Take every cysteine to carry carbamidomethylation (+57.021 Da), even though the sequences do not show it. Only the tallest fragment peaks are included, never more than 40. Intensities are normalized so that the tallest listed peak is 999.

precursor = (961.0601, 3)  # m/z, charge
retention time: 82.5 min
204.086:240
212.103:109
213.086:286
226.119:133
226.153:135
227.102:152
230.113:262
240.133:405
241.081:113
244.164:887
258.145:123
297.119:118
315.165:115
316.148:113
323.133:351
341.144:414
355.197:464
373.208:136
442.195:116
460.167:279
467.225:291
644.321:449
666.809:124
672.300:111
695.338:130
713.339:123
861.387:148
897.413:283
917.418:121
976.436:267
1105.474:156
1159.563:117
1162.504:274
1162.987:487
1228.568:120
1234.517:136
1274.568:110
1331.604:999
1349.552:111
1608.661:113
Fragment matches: 213.086 is b2-H2O, 226.153 is y2-H2O, 244.164 is y2, 341.144 is b3-H2O, 355.197 is y3-H2O, 373.208 is y3, 442.195 is b4-H2O, 861.387 is y7, 976.436 is y8, 1105.474 is y9, 1162.504 is y20-H3PO4²⁺, 1234.517 is y10, 1349.552 is y11
Best candidate: ETQTPLATHQS[Phospho]EEDEEDEEMVEPK, tentative; ETQTPLAT[Phospho]HQSEEDEEDEEMVEPK, doubtful; ETQT[Phospho]PLATHQSEEDEEDEEMVEPK, doubtful
The fragments leave the site open.
Neutral mass: 2880.158 Da

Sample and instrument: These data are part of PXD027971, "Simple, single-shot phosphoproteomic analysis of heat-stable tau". The study covers Macaca mulatta and Rattus norvegicus. Sample details: material: dorsolateral prefrontal cortex; time: 19.5 years of age; age group: aged, low tau phosphorylation; extract: heat-stable fraction, TiO2 phosphopeptide enrichment. Proteolysis: trypsin. Acquisition was done on Q Exactive.